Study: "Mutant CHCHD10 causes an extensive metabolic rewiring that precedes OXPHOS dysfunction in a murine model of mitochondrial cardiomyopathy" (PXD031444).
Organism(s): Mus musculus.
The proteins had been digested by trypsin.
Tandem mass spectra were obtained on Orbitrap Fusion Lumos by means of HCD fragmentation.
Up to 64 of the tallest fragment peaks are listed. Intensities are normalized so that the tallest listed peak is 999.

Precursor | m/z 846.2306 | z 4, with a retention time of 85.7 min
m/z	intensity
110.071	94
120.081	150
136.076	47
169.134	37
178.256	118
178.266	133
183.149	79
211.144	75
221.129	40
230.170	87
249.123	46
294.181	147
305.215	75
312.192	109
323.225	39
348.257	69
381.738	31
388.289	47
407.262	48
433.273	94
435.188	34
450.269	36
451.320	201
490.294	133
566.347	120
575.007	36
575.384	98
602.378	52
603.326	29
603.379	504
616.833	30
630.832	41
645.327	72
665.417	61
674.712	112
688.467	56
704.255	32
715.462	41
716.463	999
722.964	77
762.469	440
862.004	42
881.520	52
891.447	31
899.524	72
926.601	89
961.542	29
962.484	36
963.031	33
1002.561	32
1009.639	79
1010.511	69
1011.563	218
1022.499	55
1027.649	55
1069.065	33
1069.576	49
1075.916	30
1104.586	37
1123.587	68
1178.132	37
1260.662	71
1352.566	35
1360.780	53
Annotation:
| m/z | ion |
|---|---|
| 451.320 | y1 +K(+304.21) |
| 566.347 | y2 +D |
| 665.417 | y3 +V |
| 762.469 | y4 +P |
| 381.738 | y4^2 |
| 899.524 | y5 +H |
| 450.269 | y5^2 |
| 722.964 | y7^2 +K(+304.21)I |
| 862.004 | y9^2 +YN(+0.98) |
| 575.007 | y9^3 |
| 963.031 | y11^2 +SD |
| 1011.563 | y12^2 +P |
| 674.712 | y12^3 |
| 1104.586 | y14^2 +AD |
| 1178.132 | y15^2 +F |
| 433.273 | b1 +(+304.21)-Q |
| 490.294 | b2 +G |
| 603.379 | b3 +L |
| 716.463 | b4 +L |
| 926.601 | b6 +PL |
| 1027.649 | b7 +T |
| 1360.780 | b10 +FAD |
| 881.520 | y5-H2O |
| 1002.561 | y12-H2O^2 |
| 1009.639 | b7-H2O |
| 575.384 | a3 |
| 688.467 | a4 |
| 183.149 | internal LP-CO |
| 211.144 | internal LP |
| 221.129 | internal TF-CO |
| 249.123 | internal TF |
| 294.181 | internal PLT-H2O |
| 312.192 | internal PLT |
| 435.188 | internal TFAD |
| 645.327 | internal PLTFAD |
| 1010.511 | internal PSDYN(+0.98)K(+304.21) |
| 110.071 | imm H |
| 120.081 | imm F |
| 136.076 | imm Y |
| 305.215 | tag ion |
Interpretation: (+304.21)-QGLLPLTFADPSDYN(+0.98)K(+304.21)IHPVDK(+304.21) - 98%
Molecular formula: C137[13C]21H248N30[15N]6O44
Calculated monoisotopic mass: 3380.8802 Da
Precursor error: +3.9 ppm
Explained intensity: 80%
Bonds covered: 16 of 21
Protein match: Aconitate hydratase, mitochondrial (Aco2, Q99KI0)
Precursor neutral mass: 3380.893 Da
Order not fixed by the main ion series: P5-L6, A9-D10, S12-D13, Y14-N15, K16-I17